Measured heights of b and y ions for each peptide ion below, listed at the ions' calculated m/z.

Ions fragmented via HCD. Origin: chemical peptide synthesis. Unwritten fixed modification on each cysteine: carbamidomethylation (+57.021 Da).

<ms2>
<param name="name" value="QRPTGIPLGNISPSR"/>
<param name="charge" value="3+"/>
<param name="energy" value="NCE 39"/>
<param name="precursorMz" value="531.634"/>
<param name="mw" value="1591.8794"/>
<mz>175.1190 262.1510 285.1670 327.1901 337.1850 359.2037 375.7165 446.2358 460.7693 470.7642 483.2674 540.2889 559.3198 653.3729 666.3751 673.3628 730.3842 843.4683 863.5098 920.5312 940.5211 1034.5741</mz>
<h>0.36 0.03 0.13 0.04 0.04 0.25 0.09 0.62 0.01 0.06 0.02 0.61 0.20 1.00 0.03 0.20 0.84 0.30 0.02 0.07 0.18 0.07</h>
<assignment>"y1" "y2" "b2" "b6++" "y6++" "y3" "b7++" "y4" "b9++" "y9++" "b4" "b5" "y5" "b6" "b13++" "y6" "y7" "y8" "b8" "b9" "y9" "b10"</assignment>
</ms2>

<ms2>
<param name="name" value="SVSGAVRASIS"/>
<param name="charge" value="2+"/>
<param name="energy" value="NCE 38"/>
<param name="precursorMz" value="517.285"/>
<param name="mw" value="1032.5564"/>
<mz>106.0499 187.1077 219.1339 274.1397 306.1660 533.3042 632.3726 657.3679 703.4097 760.4312 815.4370 847.4632</mz>
<h>0.08 0.46 0.03 0.04 0.02 0.06 0.10 0.01 0.06 0.21 0.06 1.00</h>
<assignment>"y1" "b2" "y2" "b3" "y3" "y5" "y6" "b7" "y7" "y8" "b9" "y9"</assignment>
</ms2>

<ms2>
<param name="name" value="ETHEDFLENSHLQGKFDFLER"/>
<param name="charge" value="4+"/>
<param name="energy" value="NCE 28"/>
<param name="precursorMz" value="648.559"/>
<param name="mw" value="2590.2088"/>
<mz>175.1190 304.1616 368.1565 413.7083 417.2456 463.9140 492.9247 497.1991 506.2665 530.9390 564.3140 570.2958 573.9531 611.6478 612.2260 626.8379 638.2990 660.6707 670.2811 676.6413 679.3409 695.3673 699.0129 738.8834 742.0272 759.2944 787.7134 790.8524 795.9048 819.3632 826.4094 860.4261 872.3785 883.4106 916.9681 1001.4211 1011.5258</mz>
<h>0.27 0.18 0.18 0.18 0.36 0.18 0.18 0.09 0.09 0.27 1.00 0.18 0.27 0.18 0.18 0.64 0.09 0.18 0.18 0.18 0.91 0.55 0.27 0.27 0.36 0.45 0.36 0.18 0.73 0.18 0.73 0.82 0.18 0.09 0.27 0.18 0.18</h>
<assignment>"y1" "y2" "b3" "y6++" "y3" "y11+++" "y12+++" "b4" "y8++" "y13+++" "y4" "y9++" "y14+++" "y15+++" "b5" "y10++" "b16+++" "y16+++" "b11++" "b17+++" "y5" "y11++" "y17+++" "y12++" "y18+++" "b6" "y19+++" "b13++" "y13++" "b14++" "y6" "y14++" "b7" "b15++" "y15++" "b8" "y8"</assignment>
</ms2>